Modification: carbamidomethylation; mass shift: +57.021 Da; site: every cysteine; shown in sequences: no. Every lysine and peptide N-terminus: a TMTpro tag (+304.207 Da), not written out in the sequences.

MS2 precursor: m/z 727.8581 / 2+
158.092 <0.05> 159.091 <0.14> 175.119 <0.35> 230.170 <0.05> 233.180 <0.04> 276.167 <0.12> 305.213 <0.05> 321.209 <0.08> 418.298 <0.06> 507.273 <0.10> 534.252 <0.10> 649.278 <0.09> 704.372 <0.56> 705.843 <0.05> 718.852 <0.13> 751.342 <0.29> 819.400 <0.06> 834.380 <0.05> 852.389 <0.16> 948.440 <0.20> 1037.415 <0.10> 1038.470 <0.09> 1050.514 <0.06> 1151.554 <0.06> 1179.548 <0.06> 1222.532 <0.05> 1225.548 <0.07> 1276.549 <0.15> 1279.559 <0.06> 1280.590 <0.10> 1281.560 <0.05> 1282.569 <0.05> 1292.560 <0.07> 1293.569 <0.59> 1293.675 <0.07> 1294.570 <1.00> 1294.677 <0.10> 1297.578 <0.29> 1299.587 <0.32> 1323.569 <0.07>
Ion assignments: 704.37 y5, 175.12 y1, 751.34 b4, 948.44 y7, 852.39 b5, 159.09 immonium W, 718.85 precursor-18^2+, 507.27 b2, 1280.59 b8, 1038.47 b6, 819.40 y6, 1151.55 b7, 305.21 whole tag, 834.38 b5-18, 158.09 y1-17
Match: SDEDTWIER
Probability: 0.99
Other possibilities: none close
Modifications: only the fixed ones; Formula: C56[13C]7H96N14[15N]2O23; Intensity explained: 39%; Bonds covered: 7 of 8; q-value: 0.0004; Precursor neutral mass: 1453.702 Da

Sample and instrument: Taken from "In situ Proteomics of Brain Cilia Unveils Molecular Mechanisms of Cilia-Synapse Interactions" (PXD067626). The sample under study is from Mus musculus. Experimental condition: extract: streptavidin-enriched biotinylated proteins; fraction: fraction 1. The digestion used trypsin. Fragmentation used: HCD.